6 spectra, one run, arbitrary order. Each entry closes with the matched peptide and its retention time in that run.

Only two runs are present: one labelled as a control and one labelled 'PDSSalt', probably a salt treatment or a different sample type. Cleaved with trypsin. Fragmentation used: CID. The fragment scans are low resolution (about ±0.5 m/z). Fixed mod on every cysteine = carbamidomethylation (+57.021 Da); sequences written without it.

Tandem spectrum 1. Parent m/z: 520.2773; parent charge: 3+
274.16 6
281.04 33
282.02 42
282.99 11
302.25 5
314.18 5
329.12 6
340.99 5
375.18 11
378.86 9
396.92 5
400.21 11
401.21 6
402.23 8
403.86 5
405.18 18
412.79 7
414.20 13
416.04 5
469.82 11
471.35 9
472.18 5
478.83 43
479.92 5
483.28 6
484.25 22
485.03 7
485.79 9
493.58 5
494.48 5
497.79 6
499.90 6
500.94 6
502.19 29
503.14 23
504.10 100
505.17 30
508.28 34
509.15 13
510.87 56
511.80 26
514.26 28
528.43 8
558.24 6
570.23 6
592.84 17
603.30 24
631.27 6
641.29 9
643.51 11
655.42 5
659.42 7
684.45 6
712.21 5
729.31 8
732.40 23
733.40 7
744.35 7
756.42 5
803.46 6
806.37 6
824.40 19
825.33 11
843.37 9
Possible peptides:
#1 QRQELTAEVETVR, 99%
Interpreted peaks:
mz,ion
274.16,y2
375.18,y3
378.86,b6^2
402.23,y7^2
405.18,b7-18^2
414.20,b7^2
469.82,b8-18^2
478.83,b8^2
504.10,y4
505.17,y4+i
528.43,b9^2
592.84,b10^2
603.30,y5
643.51,b11^2
655.42,b5
732.40,y6
733.40,y6+i
756.42,b6
803.46,y7
Eluted at 32.9 min

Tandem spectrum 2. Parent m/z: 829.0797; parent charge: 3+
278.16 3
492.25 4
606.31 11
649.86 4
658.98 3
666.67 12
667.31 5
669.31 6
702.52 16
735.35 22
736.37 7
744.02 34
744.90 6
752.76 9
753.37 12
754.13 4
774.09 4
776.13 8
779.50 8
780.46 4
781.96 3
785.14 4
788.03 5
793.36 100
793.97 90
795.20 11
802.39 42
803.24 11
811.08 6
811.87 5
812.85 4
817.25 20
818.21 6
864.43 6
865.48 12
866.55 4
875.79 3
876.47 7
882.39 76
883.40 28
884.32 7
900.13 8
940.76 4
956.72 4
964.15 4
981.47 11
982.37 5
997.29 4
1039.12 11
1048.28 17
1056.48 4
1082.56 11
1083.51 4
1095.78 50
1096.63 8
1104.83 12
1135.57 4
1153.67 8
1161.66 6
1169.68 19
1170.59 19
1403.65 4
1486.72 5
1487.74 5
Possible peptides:
#1 LGVGDNITNGDLYATVFENTLMK, 99%
Interpreted peaks:
mz,ion
278.16,y2
492.25,y4
606.31,y5
649.86,y11-18^2
658.98,y11^2
666.67,b13^2
669.31,b7
702.52,b14^2
735.35,y6
736.37,y6+i
744.02,b15-18^2
752.76,b15^2
793.36,b16-18^2
802.39,b16^2
864.43,y7-18
865.48,y7-17
866.55,y7-17+i
882.39,y7
883.40,y7+i
981.47,y8
982.37,y8+i
1039.12,b20-18^2
1048.28,b20^2
1056.48,b11
1082.56,y9
1083.51,y9+i
1095.78,b21-18^2
1104.83,b21^2
1135.57,y10-18
1153.67,y10
1169.68,b12
1403.65,b14
1486.72,b15-18
1487.74,b15-18+i
Eluted at 88.9 min

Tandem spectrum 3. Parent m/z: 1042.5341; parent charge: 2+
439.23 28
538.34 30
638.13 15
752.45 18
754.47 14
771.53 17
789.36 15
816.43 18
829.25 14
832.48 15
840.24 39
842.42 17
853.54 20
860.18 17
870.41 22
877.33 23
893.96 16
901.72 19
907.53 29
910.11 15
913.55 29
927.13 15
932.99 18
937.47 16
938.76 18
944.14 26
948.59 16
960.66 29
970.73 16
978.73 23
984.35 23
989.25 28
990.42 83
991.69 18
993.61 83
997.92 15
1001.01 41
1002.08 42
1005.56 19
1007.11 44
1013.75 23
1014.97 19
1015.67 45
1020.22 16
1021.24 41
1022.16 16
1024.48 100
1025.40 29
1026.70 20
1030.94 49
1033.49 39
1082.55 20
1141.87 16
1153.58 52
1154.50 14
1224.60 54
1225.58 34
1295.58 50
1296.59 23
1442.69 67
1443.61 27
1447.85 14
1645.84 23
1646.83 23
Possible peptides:
#1 LLATSGVFAADNATDVVTYR, 99%
Interpreted peaks:
mz,ion
439.23,y3
538.34,y4
752.45,y6
771.53,b8-18 or y14^2
789.36,b8
832.48,a9
842.42,b9-18
853.54,y7
893.96,y17^2
907.53,y8-17
913.55,b10-18
1033.49,prec-18^2
1153.58,y10
1154.50,y10+i
1224.60,y11
1225.58,y11+i
1295.58,y12
1296.59,y12+i
1442.69,y13
1443.61,y13+i
1447.85,b15
1645.84,b17
1646.83,b17+i
Eluted at 66.5 min

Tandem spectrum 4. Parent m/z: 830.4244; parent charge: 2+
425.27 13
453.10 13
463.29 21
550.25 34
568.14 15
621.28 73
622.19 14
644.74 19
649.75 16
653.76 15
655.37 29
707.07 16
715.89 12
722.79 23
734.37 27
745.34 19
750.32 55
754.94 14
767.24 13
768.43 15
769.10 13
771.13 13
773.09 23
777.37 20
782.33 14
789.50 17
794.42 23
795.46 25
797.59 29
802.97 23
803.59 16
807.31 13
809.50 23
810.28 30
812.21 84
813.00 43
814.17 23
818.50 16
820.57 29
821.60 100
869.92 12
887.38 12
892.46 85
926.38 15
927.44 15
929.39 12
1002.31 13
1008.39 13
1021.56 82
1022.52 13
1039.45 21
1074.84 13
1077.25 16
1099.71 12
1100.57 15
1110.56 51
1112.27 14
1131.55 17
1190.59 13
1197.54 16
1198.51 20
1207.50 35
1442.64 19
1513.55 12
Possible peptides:
#1 [Gln->pyro-Glu]-QELVDSLGTIASSGTAK, 99%
Interpreted peaks:
mz,ion
425.27,a4
453.10,b4
463.29,y5
550.25,y6
568.14,b5
621.28,y7
622.19,y7+i
655.37,b6
734.37,y8
750.32,b7-18
768.43,b7
807.31,b8-18
821.60,prec-18^2
892.46,y10
926.38,b9
1021.56,b10-18
1022.52,b10-18+i
1039.45,b10
1110.56,b11
1190.59,y13-17
1197.54,b12
1207.50,y13
1442.64,b15
Eluted at 73.9 min

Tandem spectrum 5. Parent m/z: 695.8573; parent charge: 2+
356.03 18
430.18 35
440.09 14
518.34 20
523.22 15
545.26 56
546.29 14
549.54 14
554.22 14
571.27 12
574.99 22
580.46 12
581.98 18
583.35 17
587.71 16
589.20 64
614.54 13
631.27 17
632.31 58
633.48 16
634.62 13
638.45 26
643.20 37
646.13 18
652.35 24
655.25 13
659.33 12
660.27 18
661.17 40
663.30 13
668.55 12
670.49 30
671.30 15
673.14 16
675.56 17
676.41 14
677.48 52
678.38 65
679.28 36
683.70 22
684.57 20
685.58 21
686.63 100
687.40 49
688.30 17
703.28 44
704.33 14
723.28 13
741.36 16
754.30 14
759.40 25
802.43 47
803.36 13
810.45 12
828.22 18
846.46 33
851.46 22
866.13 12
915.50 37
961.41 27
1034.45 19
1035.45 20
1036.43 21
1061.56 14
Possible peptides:
#1 STSSLLVASDPEGK, 99%
Interpreted peaks:
mz,ion
430.18,y4
545.26,y5
546.29,y5+i
571.27,b6-18
589.20,b6
632.31,y6
633.48,y6+i
652.35,y13^2
686.63,prec-18^2
703.28,y7
704.33,y7+i
741.36,b8-18
759.40,b8
802.43,y8
803.36,y8+i
846.46,b9
915.50,y9
961.41,b10
Eluted at 40.8 min

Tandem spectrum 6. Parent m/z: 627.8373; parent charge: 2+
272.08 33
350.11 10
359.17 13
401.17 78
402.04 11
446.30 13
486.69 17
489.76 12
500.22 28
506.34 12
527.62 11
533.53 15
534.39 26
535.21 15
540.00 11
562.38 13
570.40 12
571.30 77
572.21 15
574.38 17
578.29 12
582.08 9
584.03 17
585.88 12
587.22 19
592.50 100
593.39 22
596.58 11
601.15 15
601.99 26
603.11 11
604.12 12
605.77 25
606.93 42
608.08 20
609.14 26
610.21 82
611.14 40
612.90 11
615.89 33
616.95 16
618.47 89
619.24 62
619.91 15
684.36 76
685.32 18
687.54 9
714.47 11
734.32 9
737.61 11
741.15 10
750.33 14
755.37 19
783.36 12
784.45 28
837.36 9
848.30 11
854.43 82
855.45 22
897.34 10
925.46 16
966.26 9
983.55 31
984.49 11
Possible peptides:
#1 AEEQLLAVEPR, 99%
Interpreted peaks:
mz,ion
272.08,y2
401.17,y3
402.04,y3+i
500.22,y4
571.30,y5
572.21,y5+i
592.50,y10^2
618.47,prec-18^2
684.36,y6
685.32,y6+i
755.37,b7
854.43,b8
855.45,b8+i
925.46,y8
983.55,b9
984.49,b9+i
Eluted at 45.1 min